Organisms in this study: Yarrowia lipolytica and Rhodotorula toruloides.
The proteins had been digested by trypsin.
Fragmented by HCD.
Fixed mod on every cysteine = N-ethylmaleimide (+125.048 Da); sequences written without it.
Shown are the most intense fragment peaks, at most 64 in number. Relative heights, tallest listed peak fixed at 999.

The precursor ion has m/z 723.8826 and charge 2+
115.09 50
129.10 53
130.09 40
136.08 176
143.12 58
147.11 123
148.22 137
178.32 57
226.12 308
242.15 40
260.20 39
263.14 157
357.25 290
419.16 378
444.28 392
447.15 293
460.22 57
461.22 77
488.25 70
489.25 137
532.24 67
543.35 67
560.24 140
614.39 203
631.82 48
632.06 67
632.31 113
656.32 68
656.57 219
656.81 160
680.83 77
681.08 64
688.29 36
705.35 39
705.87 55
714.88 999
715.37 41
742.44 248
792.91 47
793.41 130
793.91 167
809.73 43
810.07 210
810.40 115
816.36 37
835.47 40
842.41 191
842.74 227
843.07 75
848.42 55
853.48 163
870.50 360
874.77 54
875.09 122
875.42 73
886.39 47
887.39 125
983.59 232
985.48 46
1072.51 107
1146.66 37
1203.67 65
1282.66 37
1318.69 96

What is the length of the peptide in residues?
It has 13 residues.

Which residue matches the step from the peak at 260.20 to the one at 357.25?
Observed 97.05, residue mass 97.05, matched to proline (P).

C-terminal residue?
K = lysine.

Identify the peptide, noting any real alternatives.
QDGYLQQAVSPLK (confidence 99%)

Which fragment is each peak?
129.10 y1-H2O; 130.09 y1-NH3; 136.08 immonium Y; 147.11 y1; 242.15 int. LQ; 260.20 y2; 357.25 y3; 444.28 y4; 447.15 b4-NH3; 543.35 y5; 560.24 b5-NH3; 614.39 y6; 688.29 b6-NH3; 714.88 prec-H2O^2+; 715.37 prec-NH3^2+; 742.44 y7; 853.48 y8-NH3; 870.50 y8; 886.39 b8-H2O; 887.39 b8-NH3; 983.59 y9; 985.48 b9-H2O; 1072.51 b10-H2O; 1146.66 y10; 1203.67 y11; 1318.69 y12

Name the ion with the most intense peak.
m/z 714.88 is due to prec-H2O^2+, that is, the whole peptide after loss of water.

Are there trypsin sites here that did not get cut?
No missed sites.

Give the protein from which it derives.
Methylenetetrahydrofolate dehydrogenase (Rt10032_c19g6199, A0A511KP84, Rhodotorula toruloides), residues 124 to 136; the same sequence is also encoded elsewhere (other genes: 2).

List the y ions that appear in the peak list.
y1, y2, y3, y4, y5, y6, y7, y8, y9, y10, y11 and y12.